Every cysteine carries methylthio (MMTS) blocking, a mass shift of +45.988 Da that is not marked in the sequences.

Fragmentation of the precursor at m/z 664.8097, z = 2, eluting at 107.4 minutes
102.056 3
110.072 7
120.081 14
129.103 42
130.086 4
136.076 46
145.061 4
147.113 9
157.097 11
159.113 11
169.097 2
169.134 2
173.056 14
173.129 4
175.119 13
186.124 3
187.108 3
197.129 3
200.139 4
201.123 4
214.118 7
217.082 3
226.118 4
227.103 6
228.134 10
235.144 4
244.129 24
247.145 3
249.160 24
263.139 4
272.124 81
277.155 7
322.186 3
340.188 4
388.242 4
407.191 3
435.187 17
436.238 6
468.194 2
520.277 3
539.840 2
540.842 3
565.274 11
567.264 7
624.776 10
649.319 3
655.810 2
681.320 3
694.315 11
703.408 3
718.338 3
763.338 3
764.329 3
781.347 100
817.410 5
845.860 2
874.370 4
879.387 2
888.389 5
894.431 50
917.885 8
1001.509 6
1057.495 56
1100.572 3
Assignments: 102.056 = immonium E; 120.081 = immonium F; 129.103 = internal GV-CO; 136.076 = immonium Y; 145.061 = a2+; 157.097 = internal GV; 173.056 = b2+; 173.129 = internal IS-CO; 175.119 = y1+; 201.123 = internal IS; 217.082 = internal SE; 235.144 = internal VY-CO; 244.129 = a3+; 249.160 = internal YI-CO; 263.139 = internal VY; 272.124 = b3+; 277.155 = internal YI; 322.186 = y2+; 407.191 = a4+; 435.187 = b4+; 565.274 = y4+; 655.810 = p-H2O++; 694.315 = y5+; 763.338 = y6-H2O+; 781.347 = y6+; 894.431 = y7+; 1057.495 = y8+
Call: N[+0.9840]GVYISEENFR - 98%
Modifications: deamidation on N1
Calculated monoisotopic mass: 1327.6044 Da
Precursor mass error: +0.3 ppm
Explained intensity: 77%
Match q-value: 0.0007
Source protein: Kinesin-like protein KIF11 (KIF11, P52732)
Residues: 396-406
Organism: Homo sapiens
Measured neutral mass: 1327.605 Da
Order not shown by the fragments: N1-G2, E8-N9

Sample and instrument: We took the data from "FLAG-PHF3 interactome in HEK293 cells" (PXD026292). The material is from Homo sapiens. The sample: strain: HEK293T; material: cells (anti-FLAG immunoprecipitate); treatment: empty vector control; time: 48 h after transfection; extract: glycine eluate, trypsin digest. Digestion protease: trypsin. Note that the data were acquired on Q Exactive with HCD fragmentation.